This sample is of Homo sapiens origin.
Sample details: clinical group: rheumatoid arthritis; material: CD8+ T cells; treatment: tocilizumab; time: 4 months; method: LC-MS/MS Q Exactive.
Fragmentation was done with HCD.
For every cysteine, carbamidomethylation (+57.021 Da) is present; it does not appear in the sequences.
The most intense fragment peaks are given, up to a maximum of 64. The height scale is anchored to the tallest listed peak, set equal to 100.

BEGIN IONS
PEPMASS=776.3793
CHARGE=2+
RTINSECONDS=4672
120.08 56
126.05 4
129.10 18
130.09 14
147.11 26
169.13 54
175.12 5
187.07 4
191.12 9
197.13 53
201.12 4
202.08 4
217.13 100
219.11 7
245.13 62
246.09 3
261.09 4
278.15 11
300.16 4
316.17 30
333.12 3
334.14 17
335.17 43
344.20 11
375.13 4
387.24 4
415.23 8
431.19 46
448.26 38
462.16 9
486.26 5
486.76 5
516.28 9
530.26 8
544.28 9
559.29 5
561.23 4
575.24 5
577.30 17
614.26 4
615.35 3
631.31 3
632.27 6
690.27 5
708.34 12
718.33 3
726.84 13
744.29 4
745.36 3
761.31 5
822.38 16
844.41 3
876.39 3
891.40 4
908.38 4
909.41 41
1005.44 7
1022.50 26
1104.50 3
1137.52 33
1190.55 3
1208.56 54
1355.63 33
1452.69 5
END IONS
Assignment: VPFADLSNMEIGMK
Confidence: 0.99
Modifications: none | Share of listed intensity explained: 92% | Source protein: Scaffold protein ILK (ILK, Q13418) | Protein positions: 390-403 | Organism: Homo sapiens | Precursor neutral mass: 1550.744 Da | Residues the ladder does not order: none
Labelled peaks: [(147.11, "y1"), (278.15, "y2"), (335.17, "y3"), (448.26, "y4"), (577.30, "y5"), (708.34, "y6"), (822.38, "y7"), (909.41, "y8"), (1022.50, "y9"), (1137.52, "y10"), (1208.56, "y11"), (1355.63, "y12"), (1452.69, "y13"), (726.84, "y13^2"), (197.13, "b2"), (344.20, "b3"), (415.23, "b4"), (530.26, "b5"), (844.41, "b8"), (1104.50, "b10"), (129.10, "y1-H2O"), (130.09, "y1-NH3"), (559.29, "y5-H2O"), (891.40, "y8-H2O"), (1190.55, "y11-H2O"), (718.33, "y13-NH3^2"), (169.13, "a2"), (387.24, "a4"), (187.07, "int. AD"), (191.12, "int. FA-CO"), (201.12, "int. LS"), (202.08, "int. SN"), (217.13, "int. PF-CO"), (219.11, "int. FA"), (245.13, "int. PF"), (246.09, "int. NM"), (261.09, "int. ME"), (300.16, "int. ADL"), (316.17, "int. PFA"), (333.12, "int. SNM"), (334.14, "int. FAD"), (375.13, "int. NME"), (431.19, "int. PFAD"), (462.16, "int. SNME"), (544.28, "int. PFADL"), (631.31, "int. PFADLS"), (120.08, "imm. F")]